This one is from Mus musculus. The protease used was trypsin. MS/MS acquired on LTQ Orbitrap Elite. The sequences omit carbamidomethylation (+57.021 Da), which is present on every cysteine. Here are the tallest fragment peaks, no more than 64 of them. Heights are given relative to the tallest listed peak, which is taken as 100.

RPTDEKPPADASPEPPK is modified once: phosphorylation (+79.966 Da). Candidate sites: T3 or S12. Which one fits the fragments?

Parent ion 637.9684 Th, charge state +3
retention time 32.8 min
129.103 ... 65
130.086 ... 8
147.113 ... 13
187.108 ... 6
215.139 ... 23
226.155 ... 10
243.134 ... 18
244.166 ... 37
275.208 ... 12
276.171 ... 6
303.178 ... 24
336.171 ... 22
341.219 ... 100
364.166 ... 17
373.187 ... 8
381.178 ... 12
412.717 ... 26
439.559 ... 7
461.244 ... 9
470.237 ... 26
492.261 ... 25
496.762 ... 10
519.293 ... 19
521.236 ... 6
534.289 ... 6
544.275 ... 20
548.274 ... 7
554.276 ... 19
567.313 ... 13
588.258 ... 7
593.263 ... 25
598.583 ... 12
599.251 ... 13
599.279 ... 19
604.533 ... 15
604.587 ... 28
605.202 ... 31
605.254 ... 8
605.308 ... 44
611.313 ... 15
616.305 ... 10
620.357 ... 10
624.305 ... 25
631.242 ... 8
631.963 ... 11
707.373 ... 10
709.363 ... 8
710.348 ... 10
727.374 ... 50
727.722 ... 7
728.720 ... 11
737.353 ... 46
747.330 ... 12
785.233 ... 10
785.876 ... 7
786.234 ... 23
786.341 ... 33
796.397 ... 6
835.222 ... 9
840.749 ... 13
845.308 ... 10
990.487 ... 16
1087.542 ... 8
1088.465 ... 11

The modified site is S12, giving RPTDEKPPADAS(+79.97)PEPPK. With the modification on S12 there is a fit to b7^2 at 412.717, b4 at 470.237 and b6 at 727.374; with it on T3 there is not.

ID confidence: high
Assignments: y1-H2O = 129.103 | y1-NH3 = 130.086 | y1 = 147.113 | y2-H2O = 226.155 | y2 = 244.166 | y3 = 341.219 | int PPAD = 381.178 | b7^2 = 412.717 | b8^2 = 461.244 | b4 = 470.237 | b9^2 = 496.762 | y11-H3PO4^2 = 544.275 | b10^2 = 554.276 | y5 = 567.313 | y11^2 = 593.263 | b5 = 599.279 | prec-H3PO4^3 = 605.308 | b12-H3PO4^2 = 624.305 | prec-H2O^3 = 631.963 | y7-H3PO4 = 707.373 | b6-H2O = 709.363 | b6-NH3 = 710.348 | b6 = 727.374 | b14-H3PO4^2 = 737.353 | b15-H3PO4^2 = 785.876 | b14^2 = 786.341 | y10-H3PO4 = 990.487 | y11-H3PO4 = 1087.542 | y10 = 1088.465